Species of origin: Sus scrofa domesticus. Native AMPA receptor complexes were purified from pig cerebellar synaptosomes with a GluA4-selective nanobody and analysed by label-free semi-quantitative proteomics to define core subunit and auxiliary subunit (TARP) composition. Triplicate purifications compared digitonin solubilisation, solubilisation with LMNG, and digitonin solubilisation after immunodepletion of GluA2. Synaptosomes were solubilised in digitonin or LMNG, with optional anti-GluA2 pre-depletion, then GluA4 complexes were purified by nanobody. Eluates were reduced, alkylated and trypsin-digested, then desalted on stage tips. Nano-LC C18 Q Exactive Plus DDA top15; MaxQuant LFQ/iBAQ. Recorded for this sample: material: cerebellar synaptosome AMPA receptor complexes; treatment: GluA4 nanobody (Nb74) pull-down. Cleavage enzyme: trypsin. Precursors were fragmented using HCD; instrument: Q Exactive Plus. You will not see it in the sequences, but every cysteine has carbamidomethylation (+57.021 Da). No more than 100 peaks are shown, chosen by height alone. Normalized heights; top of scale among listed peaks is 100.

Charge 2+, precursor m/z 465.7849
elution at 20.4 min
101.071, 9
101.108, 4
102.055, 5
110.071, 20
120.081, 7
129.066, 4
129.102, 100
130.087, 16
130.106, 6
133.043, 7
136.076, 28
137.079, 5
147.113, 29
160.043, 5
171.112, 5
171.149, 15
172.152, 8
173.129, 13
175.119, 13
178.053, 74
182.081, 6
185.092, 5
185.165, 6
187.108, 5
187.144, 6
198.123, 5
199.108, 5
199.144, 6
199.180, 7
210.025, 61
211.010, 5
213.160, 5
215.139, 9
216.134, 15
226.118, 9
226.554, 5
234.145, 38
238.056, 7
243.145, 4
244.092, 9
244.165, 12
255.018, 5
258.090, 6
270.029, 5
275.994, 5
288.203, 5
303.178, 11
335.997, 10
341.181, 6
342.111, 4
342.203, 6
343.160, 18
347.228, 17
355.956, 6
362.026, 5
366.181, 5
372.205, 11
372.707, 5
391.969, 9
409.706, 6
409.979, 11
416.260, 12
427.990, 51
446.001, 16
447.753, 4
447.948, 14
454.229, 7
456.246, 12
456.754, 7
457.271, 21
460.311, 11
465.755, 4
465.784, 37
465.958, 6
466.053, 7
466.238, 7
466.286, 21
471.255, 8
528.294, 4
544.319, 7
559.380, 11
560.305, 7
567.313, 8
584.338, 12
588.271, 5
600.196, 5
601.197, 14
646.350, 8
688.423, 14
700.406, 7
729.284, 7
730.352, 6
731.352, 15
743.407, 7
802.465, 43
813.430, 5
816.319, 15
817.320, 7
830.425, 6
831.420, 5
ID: KNEVLLSK
Certainty: 99%
Modifications: none | Calculated mass: 929.5546 Da | Precursor error: +0.7 ppm | Explained intensity: 37% | Backbone bonds with an ion: 7 of 7 | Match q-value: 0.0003 | Order not shown by the fragments: none
Peak labels: 101.108 [a1], 102.055 [imm E], 129.102 [y1-H2O], 130.087 [y1-NH3], 130.106 [y1-H2O isotope], 147.113 [y1], 216.134 [y2-H2O], 226.118 [b2-NH3], 234.145 [y2], 243.145 [b2], 342.203 [int EVL], 343.160 [int NEV], 347.228 [y3], 454.229 [b4-NH3], 456.246 [int NEVL], 457.271 [precursor-NH3++], 460.311 [y4], 465.784 [precursor++], 471.255 [b4], 559.380 [y5], 567.313 [b5-NH3], 584.338 [b5], 688.423 [y6], 802.465 [y7]